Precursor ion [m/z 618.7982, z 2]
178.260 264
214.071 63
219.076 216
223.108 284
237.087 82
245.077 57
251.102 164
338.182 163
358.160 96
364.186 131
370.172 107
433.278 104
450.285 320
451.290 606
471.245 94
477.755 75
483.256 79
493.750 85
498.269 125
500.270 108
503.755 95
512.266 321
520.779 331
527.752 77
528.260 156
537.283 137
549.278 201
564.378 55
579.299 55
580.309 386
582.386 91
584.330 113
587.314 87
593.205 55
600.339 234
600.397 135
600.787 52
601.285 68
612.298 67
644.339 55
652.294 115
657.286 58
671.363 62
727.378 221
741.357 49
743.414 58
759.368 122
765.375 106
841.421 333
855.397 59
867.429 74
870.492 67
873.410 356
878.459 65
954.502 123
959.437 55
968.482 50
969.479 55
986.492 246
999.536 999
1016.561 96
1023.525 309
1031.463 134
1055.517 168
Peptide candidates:
1. YSRCFLERY, 35%
Precursor neutral mass: 1235.582 Da
Fragment assignments: a2+ 223.11, b2+ 251.10, y2+ 338.18, y5++ 364.19, y7++ 493.75, b8++ 528.26, y4+ 580.31, b5+ 657.29, y5+ 727.38, y7-H2O+ 968.48, y7-NH3+ 969.48, y7+ 986.49, b8+ 1055.52

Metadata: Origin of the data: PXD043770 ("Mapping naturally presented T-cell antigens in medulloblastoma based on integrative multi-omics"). The sample comes from Homo sapiens. Sample details: material: brain tumor tissue; clinical group: medulloblastoma; extract: HLA class I immunoprecipitation (W6/32). No protease digestion was performed before the peptides were measured. Instrument: Orbitrap Fusion Lumos (fragmentation by CID).